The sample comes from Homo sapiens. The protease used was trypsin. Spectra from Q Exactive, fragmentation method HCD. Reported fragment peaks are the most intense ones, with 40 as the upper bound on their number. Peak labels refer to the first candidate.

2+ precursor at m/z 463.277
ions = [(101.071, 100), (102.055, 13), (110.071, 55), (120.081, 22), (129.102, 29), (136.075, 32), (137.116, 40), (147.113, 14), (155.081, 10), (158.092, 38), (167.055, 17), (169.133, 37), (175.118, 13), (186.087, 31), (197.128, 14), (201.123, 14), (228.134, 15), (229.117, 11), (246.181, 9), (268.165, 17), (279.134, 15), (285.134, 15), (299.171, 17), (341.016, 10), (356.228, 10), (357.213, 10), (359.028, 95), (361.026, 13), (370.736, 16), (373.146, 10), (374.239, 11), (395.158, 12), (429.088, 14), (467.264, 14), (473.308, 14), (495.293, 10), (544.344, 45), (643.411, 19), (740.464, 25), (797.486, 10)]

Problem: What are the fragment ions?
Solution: 101.071 -> a1 | 129.102 -> y1-H2O | 147.113 -> y1 | 158.092 -> a2 | 186.087 -> b2 | 246.181 -> y2 | 268.165 -> internal PVA | 299.171 -> internal AVQ | 356.228 -> y3-H2O | 357.213 -> y3-NH3 | 370.736 -> y7++ | 374.239 -> y3 | 473.308 -> y4 | 495.293 -> internal PVAVQ | 544.344 -> y5 | 643.411 -> y6 | 740.464 -> y7 | 797.486 -> y8

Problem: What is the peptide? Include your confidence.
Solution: [+57.0215]-AGPVAVQVK
Reliability: fairly high
Runners-up: nothing close

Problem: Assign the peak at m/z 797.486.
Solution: The ion observed at m/z 797.486 is y8. It represents the last 8 residues (GPVAVQVK), charge 1+.

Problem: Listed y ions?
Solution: y1, y2, y3, y4, y5, y6, y7 and y8.

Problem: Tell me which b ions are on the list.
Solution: b2.

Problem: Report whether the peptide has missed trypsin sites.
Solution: Missed cleavages: none.